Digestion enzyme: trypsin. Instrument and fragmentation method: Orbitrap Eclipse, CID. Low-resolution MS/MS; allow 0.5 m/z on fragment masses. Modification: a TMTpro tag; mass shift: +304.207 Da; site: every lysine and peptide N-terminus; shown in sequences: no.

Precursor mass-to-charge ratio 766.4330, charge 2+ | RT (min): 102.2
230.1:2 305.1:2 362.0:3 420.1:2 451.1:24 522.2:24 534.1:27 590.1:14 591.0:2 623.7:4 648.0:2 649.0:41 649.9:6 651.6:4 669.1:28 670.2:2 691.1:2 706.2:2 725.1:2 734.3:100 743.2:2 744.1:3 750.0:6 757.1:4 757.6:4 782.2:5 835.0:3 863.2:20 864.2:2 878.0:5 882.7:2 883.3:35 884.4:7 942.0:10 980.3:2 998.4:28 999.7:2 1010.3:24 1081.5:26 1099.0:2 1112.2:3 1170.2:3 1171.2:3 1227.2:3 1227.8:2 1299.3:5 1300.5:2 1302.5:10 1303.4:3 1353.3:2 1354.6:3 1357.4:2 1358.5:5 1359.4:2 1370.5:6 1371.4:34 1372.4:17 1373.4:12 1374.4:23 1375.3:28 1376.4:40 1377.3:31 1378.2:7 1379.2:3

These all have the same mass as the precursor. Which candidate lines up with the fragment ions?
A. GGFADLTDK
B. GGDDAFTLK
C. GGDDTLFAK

C
Tally of matched b and y ions: 4 for A, 8 for B and 14 for C.

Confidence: very high
Peak assignments: 649.0 b4 | 883.3 y5 | 998.4 y6 | 669.1 y3 | 534.1 b3 | 1081.5 b8 | 522.2 y2 | 451.1 y1 | 1010.3 b7 | 863.2 b6 | 884.4 y5 isotope | 649.9 b4 isotope | 750.0 b5 | 782.2 y4 | 362.0 b1 | 864.2 b6 isotope | 670.2 y3 isotope